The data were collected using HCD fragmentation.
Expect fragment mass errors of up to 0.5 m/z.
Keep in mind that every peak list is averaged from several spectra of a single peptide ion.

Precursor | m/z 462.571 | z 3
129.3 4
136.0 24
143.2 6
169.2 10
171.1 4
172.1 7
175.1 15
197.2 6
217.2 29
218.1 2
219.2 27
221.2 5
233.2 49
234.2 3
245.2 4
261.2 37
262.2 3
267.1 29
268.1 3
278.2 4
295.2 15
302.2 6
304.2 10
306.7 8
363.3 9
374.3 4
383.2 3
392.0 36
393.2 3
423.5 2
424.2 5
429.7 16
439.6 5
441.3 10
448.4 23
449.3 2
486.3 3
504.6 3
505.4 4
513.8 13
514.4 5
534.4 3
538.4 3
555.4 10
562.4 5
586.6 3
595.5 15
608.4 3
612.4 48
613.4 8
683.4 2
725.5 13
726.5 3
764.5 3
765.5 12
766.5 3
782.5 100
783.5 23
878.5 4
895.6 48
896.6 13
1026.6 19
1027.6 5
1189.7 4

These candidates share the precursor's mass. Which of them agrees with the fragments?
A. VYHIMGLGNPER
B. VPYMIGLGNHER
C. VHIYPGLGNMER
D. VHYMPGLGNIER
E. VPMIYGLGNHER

Answer: B
b and y ions matched in the spectrum: 3 for A, 19 for B, 3 for C, 2 for D and 15 for E.

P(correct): 99%
Assigned peaks:
169.2: a2
175.1: y1
197.2: b2
221.2: y3 2+
304.2: y2
306.7: y5 2+
363.3: y6 2+
392.0: y7 2+
429.7: y11 3+
441.3: y3
448.4: y8 2+
513.8: y9 2+
538.4: y4-NH3
555.4: y4
595.5: y10 2+
612.4: y5
613.4: y5 isotope
725.5: y6
726.5: y6 isotope
764.5: y7-H2O
765.5: y7-NH3
766.5: y7-NH3 isotope
782.5: y7
783.5: y7 isotope
878.5: y8-NH3
895.6: y8
896.6: y8 isotope
1026.6: y9
1027.6: y9 isotope
1189.7: y10